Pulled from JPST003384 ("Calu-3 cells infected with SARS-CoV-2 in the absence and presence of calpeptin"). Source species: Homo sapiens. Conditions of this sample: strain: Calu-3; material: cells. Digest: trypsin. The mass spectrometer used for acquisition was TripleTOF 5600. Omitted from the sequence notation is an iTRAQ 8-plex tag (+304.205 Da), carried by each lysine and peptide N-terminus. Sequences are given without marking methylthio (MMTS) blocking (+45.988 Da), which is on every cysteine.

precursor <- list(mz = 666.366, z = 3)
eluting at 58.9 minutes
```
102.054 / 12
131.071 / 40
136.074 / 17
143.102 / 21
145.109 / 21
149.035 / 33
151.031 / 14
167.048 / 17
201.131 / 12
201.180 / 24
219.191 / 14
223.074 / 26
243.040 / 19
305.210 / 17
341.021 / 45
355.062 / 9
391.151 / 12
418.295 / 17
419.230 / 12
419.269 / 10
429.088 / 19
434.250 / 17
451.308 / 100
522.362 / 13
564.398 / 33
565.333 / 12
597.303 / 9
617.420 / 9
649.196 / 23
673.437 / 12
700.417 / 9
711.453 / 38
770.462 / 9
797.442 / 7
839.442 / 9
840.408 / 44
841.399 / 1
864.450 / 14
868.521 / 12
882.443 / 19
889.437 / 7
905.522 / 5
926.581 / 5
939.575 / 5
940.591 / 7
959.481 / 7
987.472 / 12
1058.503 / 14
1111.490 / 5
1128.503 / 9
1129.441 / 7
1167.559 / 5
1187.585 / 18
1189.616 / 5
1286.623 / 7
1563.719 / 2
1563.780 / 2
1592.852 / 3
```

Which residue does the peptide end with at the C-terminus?
K, lysine.

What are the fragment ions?
451.308,y1
564.398,y2
711.453,y3
939.575,y5
434.250,b1
597.303,b2
840.408,b4
987.472,b5
1058.503,b6
1286.623,b8
102.054,immonium E
136.074,immonium Y
305.210,whole tag

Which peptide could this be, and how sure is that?
EYNEFAEVFLK
Reliability: secure, 99%

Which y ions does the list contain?
y1, y2, y3 and y5.

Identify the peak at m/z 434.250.
The peak at m/z 434.250 comes from b1, that is, the first residue (E), charge 1+.

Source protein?
Importin-7 (IPO7, O95373), residues 284 to 294.

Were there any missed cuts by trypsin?
No missed cleavages.